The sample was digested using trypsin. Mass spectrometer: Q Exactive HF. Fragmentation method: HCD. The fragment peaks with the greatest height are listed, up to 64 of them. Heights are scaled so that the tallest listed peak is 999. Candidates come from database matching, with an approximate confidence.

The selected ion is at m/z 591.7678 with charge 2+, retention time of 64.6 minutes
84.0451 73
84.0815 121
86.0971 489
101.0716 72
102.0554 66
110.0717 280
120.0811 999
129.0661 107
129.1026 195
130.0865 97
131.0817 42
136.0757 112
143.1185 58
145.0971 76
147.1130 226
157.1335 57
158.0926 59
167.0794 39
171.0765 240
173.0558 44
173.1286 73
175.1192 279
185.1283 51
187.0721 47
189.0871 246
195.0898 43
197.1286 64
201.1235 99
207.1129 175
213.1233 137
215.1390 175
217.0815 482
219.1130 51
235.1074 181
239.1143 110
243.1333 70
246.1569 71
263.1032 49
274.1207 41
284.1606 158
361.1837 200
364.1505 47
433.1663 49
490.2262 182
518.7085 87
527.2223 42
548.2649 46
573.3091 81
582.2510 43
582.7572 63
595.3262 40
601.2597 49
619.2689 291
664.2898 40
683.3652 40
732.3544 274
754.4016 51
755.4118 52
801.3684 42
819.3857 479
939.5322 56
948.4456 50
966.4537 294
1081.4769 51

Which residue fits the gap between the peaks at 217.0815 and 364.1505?
The spacing comes out at 147.0690. That corresponds to phenylalanine (F), residue mass 147.0684.

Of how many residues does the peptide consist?
A total of 10 residues.

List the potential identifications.
TDFSLEEGER (very strong, 99%)

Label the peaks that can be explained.
84.0451,imm(E-H2O)
86.0971,imm(L/I)
102.0554,imm(E)
120.0811,imm(F)
158.0926,y1-NH3
173.1286,internal-SL-CO
175.1192,y1
187.0721,internal-EG
189.0871,a2
201.1235,internal-SL
207.1129,internal-FS-CO
215.1390,internal-LE-CO
217.0815,b2
235.1074,internal-FS
243.1333,internal-LE
263.1032,internal-DF
361.1837,y3
364.1505,b3
490.2262,y4
582.7572,p-H2O++
601.2597,y5-H2O
619.2689,y5
732.3544,y6
801.3684,y7-H2O
819.3857,y7
948.4456,y8-H2O
966.4537,y8
1081.4769,y9

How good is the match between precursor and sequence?
m/z calculated: 591.7673. Resulting error: +0.8 ppm.

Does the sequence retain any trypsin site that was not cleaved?
No, none.

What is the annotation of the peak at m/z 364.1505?
Identity of m/z 364.1505: b3 - the first 3 residues (TDF), charge 1+.